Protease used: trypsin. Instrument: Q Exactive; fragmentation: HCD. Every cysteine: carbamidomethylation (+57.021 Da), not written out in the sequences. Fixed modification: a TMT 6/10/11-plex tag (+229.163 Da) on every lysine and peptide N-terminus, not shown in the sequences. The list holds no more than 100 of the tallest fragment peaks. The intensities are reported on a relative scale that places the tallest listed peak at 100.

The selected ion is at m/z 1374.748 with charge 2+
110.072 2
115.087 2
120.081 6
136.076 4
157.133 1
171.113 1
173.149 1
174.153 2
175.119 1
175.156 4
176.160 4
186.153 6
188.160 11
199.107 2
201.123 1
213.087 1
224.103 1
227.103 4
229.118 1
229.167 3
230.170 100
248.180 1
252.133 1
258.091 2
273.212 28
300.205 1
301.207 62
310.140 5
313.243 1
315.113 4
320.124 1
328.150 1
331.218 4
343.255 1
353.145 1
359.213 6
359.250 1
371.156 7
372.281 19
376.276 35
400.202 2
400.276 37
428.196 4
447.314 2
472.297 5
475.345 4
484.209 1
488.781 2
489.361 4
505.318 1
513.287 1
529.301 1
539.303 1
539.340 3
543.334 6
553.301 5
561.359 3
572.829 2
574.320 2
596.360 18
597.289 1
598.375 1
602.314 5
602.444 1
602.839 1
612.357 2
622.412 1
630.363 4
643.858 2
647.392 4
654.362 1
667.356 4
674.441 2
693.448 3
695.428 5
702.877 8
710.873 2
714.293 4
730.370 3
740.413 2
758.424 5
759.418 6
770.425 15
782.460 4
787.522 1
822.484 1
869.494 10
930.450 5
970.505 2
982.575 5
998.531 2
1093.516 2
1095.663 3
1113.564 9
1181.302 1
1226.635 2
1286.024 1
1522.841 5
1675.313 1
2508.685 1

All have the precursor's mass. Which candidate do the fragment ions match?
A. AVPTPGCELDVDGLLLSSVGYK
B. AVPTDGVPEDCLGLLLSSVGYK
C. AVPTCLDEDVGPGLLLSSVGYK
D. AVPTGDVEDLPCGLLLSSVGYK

Answer D: AVPTGDVEDLPCGLLLSSVGYK.

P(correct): 99%
Annotated peaks: 136.076 Y immonium | 171.113 internal-GL | 199.107 internal-PT | 201.123 internal-LS | 229.118 internal-VE | 230.170 whole tag | 258.091 internal-PC | 273.212 a1 | 301.207 b1 | 315.113 internal-PCG | 359.250 y1-NH3 | 371.156 internal-PTGD | 372.281 a2 | 376.276 y1 | 400.276 b2 | 428.196 internal-LPCG | 539.340 y2 | 596.360 y3 | 598.375 b4 | 654.362 internal-PCGLLL | 695.428 y4 | 770.425 b6 | 782.460 y5 | 869.494 b7 | 982.575 y7 | 998.531 b8 | 1095.663 y8 | 1113.564 b9 | 1226.635 b10 | 1522.841 y12